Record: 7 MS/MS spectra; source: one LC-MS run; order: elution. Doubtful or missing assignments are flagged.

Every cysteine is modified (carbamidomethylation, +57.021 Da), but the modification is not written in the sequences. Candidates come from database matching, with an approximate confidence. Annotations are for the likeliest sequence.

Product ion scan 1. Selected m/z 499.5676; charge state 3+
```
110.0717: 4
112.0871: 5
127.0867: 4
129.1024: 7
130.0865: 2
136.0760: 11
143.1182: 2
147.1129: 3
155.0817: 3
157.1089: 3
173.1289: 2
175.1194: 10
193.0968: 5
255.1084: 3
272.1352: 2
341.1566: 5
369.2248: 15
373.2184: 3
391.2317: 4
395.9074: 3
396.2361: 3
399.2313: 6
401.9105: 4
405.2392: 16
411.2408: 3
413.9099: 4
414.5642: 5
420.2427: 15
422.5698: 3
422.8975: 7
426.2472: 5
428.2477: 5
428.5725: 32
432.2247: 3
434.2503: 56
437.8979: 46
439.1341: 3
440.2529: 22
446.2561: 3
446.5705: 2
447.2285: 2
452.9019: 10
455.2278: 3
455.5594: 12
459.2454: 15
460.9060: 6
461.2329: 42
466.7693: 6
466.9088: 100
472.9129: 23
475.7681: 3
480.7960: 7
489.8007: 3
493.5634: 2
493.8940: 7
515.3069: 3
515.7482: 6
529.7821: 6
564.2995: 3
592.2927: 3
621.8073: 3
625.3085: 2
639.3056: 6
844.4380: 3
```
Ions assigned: none
Proposed peptide: no peptide assigned
Measured neutral mass: 1495.681 Da

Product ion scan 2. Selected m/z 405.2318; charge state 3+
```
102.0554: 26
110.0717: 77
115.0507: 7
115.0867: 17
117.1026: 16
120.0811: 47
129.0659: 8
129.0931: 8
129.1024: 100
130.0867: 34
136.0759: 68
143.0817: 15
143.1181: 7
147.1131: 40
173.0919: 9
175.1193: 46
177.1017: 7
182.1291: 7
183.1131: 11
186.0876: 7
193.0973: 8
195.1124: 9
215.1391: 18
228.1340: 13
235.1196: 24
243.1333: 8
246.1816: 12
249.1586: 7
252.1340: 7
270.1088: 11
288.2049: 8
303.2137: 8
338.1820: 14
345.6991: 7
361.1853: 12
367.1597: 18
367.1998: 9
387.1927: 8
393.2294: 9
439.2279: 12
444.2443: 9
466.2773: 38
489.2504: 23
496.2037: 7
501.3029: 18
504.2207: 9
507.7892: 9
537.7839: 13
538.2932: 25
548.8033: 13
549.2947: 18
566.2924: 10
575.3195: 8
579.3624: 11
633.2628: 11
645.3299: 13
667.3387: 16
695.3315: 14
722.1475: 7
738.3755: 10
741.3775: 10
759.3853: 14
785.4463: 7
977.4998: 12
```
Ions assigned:
* 102.0554 = imm. E
* 129.1024 = y1-H2O
* 130.0867 = y1-NH3
* 147.1131 = y1
* 228.1340 = b2
* 246.1816 = y2
* 444.2443 = y8 2+
* 501.3029 = y5
* 548.8033 = y10-H2O 2+
* 549.2947 = y10-NH3 2+
* 741.3775 = y7-H2O
* 759.3853 = y7
Proposed peptide: VQVKEEPSAVK
Conf.: probable, 95%
Precursor error: +1.8 ppm; Intensity explained: 28%; Measured neutral mass: 1212.674 Da; Residues the ladder does not order: V1-Q2, P7-A9
Another precursor seems to contribute: HPPGDEIYRK (3+, m/z 404.54): b2 235.1196, y2 303.2137, y3 466.2773, b5 504.2207, y4 579.3624, b6 633.2628, y8 977.4998

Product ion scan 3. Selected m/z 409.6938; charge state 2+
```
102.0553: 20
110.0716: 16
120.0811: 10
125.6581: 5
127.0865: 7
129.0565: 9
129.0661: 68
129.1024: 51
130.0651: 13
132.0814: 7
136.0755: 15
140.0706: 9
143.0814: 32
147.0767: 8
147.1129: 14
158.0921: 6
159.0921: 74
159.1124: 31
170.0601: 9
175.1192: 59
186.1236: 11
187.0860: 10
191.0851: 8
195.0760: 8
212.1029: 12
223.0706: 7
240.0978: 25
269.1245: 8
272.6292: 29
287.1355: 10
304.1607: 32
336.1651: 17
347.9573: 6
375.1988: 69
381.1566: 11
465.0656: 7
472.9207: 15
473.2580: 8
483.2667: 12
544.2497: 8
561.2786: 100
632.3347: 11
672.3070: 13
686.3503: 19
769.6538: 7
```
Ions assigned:
* 102.0553 = imm. E
* 129.0661 = b2
* 158.0921 = y1-NH3
* 159.0921 = imm. W
* 175.1192 = y1
* 240.0978 = b3-H2O
* 272.6292 = y4-NH3 2+
* 375.1988 = y3
* 544.2497 = y4-NH3
* 561.2786 = y4
* 672.3070 = y5-H2O
Proposed peptide: GAEWEAR
Conf.: possible, 50%
Alternatives: something else [possible, 50%]
Measured neutral mass: 817.373 Da

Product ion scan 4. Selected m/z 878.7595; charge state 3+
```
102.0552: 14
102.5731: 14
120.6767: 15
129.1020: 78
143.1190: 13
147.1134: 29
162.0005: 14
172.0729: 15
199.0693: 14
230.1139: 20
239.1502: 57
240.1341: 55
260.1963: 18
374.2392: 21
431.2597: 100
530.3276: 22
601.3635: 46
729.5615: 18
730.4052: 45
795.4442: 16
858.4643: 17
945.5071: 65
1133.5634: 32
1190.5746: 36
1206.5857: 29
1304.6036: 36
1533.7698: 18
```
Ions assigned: none
Proposed peptide: no reliable match
Measured neutral mass: 2633.257 Da

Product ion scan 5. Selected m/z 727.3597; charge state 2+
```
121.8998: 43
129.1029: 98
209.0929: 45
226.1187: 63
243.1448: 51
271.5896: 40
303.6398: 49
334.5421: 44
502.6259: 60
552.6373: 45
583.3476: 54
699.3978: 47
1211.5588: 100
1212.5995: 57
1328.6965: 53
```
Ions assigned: none
Proposed peptide: unassigned
Measured neutral mass: 1452.705 Da

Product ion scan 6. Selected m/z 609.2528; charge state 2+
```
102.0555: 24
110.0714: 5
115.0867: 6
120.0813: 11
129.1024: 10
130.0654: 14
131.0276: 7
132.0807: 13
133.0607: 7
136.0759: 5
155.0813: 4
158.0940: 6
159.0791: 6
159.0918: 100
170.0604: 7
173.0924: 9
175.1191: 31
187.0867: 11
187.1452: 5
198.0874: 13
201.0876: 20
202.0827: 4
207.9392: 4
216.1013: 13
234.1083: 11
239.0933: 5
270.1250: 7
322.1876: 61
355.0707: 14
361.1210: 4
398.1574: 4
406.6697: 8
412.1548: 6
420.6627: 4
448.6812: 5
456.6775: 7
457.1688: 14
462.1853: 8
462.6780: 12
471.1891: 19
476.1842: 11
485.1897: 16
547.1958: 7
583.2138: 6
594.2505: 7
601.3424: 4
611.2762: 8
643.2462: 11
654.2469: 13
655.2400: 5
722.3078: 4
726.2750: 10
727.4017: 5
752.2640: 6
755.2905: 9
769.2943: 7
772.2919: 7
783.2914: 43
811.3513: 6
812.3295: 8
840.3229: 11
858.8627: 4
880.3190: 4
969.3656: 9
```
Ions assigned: none
Proposed peptide: none found
Measured neutral mass: 1216.491 Da

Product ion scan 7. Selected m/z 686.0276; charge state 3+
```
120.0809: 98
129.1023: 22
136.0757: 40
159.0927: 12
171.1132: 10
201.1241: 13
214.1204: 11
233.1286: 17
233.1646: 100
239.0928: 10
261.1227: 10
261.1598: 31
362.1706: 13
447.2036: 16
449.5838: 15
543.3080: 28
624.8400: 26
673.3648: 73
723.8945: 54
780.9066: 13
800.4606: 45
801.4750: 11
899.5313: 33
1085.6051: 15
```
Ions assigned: none
Proposed peptide: unknown
Measured neutral mass: 2055.061 Da

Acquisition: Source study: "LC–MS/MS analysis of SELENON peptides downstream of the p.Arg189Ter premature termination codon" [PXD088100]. The biological material was derived from Homo sapiens. The study tests whether the SELENON p.Arg189Ter nonsense variant undergoes translational readthrough by looking for peptides downstream of the premature stop codon. HEK293 cells expressing wild-type or R189* SELENON, grown with sodium selenite, were analysed as whole-cell lysates and as FLAG immunoprecipitates, one run each. The proteins underwent trypsin digestion. MS/MS on Q Exactive, fragmentation by HCD.